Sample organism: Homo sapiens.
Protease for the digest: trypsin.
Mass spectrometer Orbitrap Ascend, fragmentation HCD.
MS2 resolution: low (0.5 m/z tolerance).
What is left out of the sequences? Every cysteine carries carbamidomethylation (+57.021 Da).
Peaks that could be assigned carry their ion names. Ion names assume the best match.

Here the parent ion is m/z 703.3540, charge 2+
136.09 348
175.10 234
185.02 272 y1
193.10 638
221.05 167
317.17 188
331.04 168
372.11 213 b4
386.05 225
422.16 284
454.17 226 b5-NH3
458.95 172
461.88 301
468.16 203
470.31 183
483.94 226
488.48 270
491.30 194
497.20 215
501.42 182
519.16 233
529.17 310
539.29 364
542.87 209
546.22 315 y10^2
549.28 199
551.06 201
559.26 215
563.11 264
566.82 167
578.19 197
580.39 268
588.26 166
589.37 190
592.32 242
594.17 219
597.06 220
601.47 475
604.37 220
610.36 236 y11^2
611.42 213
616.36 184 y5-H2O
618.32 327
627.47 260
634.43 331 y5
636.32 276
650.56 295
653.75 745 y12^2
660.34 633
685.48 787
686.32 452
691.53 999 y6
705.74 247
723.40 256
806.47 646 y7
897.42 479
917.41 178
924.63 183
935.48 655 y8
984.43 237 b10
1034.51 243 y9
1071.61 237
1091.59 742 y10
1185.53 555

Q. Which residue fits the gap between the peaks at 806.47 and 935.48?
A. Spacing 129.01 -> glutamate (E), residue mass 129.04.

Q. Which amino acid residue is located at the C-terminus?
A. Arginine, R.

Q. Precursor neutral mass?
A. 1404.693 Da; that is (m/z − 1.00728) times 2.

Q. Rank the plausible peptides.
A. VSQGVEDGPDTK[Label:13C(6)15N(2)]R[Label:13C(6)15N(4)] (prob. 99%)

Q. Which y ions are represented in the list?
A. y1, y5, y6, y7, y8, y9, y10, y11 and y12.